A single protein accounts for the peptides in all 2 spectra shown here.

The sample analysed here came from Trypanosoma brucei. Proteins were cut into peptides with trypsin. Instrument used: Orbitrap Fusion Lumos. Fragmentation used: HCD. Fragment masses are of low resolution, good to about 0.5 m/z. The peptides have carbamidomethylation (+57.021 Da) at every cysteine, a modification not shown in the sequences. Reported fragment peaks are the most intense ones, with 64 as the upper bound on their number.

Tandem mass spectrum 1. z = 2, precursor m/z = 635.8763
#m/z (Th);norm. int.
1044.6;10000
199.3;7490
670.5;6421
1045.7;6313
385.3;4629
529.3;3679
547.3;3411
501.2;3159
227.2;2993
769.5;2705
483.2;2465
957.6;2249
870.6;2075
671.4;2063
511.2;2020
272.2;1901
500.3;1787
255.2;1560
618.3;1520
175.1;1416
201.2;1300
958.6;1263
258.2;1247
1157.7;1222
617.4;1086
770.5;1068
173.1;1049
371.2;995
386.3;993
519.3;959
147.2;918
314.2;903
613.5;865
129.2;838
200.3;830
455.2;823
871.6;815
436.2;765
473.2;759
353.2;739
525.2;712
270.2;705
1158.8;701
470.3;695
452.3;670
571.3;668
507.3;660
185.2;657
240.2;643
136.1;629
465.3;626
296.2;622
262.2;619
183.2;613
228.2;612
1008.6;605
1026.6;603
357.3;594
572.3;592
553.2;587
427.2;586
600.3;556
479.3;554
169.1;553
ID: ILSSTVGIDLPR
Probability: 99%
Next best: none
Fragment matches: 175.1: y1; 272.2: y2; 385.3: y3; 500.3: y4; 613.5: y5; 670.5: y6; 769.5: y7; 870.6: y8; 957.6: y9; 479.3: y9²⁺; 1044.6: y10; 1157.7: y11; 227.2: b2; 314.2: b3; 255.2: y2-NH3; 483.2: y4-NH3; 470.3: y9-H2O²⁺; 1026.6: y10-H2O; 296.2: b3-H2O; 199.3: a2; 386.3: y3 13C; 671.4: y6 13C; 770.5: y7 13C; 871.6: y8 13C; 958.6: y9 13C; 1045.7: y10 13C; 1158.8: y11 13C

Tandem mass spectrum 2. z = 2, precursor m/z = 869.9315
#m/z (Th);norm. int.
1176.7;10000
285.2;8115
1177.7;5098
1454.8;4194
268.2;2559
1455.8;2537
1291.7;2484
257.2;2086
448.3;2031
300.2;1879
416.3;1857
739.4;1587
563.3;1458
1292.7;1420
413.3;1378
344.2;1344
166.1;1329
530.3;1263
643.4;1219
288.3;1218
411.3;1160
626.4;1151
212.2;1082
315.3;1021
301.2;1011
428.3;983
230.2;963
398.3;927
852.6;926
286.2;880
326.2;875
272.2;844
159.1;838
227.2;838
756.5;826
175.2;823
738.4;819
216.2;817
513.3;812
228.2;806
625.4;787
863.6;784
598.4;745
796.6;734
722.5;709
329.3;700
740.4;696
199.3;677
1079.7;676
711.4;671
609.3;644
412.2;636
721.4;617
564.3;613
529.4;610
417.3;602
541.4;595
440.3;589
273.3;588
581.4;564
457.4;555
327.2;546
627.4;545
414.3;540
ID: FHYDPSEYVLAELR
Probability: 99%
Next best: none
Fragment matches: 175.2: y1; 288.3: y2; 417.3: y3; 863.6: y7; 1079.7: y9; 1176.7: y10; 1291.7: y11; 1454.8: y12; 796.6: y13²⁺; 285.2: b2; 448.3: b3; 563.3: b4; 626.4: b10²⁺; 268.2: b2-NH3; 257.2: a2; 564.3: b4 13C; 1177.7: y10 13C; 1292.7: y11 13C; 1455.8: y12 13C

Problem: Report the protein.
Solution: Paraflagellar rod component (Tb08.29O9.260, Q580G8).

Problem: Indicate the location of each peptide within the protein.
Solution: ILSSTVGIDLPR (34-45), FHYDPSEYVLAELR (250-263).

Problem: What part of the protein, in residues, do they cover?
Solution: The peptides include 26 of the 778 residues of the protein (3%).